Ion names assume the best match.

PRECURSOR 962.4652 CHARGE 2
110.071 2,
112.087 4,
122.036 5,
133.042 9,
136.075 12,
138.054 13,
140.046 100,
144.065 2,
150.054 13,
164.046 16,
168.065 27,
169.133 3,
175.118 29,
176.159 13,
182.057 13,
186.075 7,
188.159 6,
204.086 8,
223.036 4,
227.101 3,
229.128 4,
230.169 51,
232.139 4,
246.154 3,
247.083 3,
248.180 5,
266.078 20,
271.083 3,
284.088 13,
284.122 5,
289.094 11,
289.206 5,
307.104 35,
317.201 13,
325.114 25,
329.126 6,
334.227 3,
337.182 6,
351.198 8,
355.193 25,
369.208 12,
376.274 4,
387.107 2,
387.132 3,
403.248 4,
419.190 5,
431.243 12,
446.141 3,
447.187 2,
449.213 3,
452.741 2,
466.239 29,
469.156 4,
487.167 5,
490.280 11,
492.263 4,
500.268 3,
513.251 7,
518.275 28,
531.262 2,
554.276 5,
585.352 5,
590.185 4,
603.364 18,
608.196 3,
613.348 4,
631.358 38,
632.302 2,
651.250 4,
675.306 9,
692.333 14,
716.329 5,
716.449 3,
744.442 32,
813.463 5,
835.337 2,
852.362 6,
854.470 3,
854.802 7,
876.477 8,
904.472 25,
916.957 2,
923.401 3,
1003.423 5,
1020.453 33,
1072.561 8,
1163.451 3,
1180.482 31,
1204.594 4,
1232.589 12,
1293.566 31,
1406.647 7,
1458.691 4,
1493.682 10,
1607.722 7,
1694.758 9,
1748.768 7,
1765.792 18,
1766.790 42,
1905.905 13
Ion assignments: 112.09 [imm(R-17)], 133.04 [imm(C(cam))], 136.08 [imm(Y)], 175.12 [y1], 229.13 [y2-17], 230.17 [cleaved tag], 246.15 [y2], 284.12 [internal PEG], 289.21 [a1], 317.20 [b1], 329.13 [internal C[Carbamidomethyl]PA], 387.13 [internal C[Carbamidomethyl]PE], 403.25 [a2], 431.24 [b2], 447.19 [internal PEGY], 449.21 [y4-17], 466.24 [y4], 490.28 [a3], 500.27 [b3-18], 518.28 [b3], 603.36 [a4], 613.35 [b4-18], 631.36 [b4], 675.31 [y6-17], 692.33 [y6], 716.45 [a5], 744.44 [b5], 835.34 [y7-17], 852.36 [y7], 876.48 [a6], 904.47 [b6], 923.40 [y8], 1003.42 [y9-17], 1020.45 [y9], 1072.56 [b8], 1163.45 [y10-17], 1180.48 [y10], 1204.59 [a9], 1232.59 [b9], 1293.57 [y11], 1406.65 [y12], 1458.69 [b11], 1493.68 [y13], 1607.72 [y14]
Proposed peptide: [TMT6plex]-SNSIIC[Carbamidomethyl]PAC[Carbamidomethyl]PEGYAR
Confidence in the match: 99%
Chemical formula: C78[13C]4H131N22[15N]O26S2
Theoretical neutral mass: 1922.9182 Da
Error: -1.2 ppm
Matched intensity: 49%
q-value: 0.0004

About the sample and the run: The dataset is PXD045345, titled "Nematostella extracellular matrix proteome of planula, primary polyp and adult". The sample comes from Nematostella vectensis. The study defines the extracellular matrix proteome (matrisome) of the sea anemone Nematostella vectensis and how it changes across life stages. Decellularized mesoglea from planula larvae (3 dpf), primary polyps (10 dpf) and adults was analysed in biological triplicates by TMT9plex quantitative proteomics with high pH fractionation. Sample conditions: material: decellularized mesoglea (extracellular matrix). The digestion used trypsin. MS/MS acquired on Q Exactive.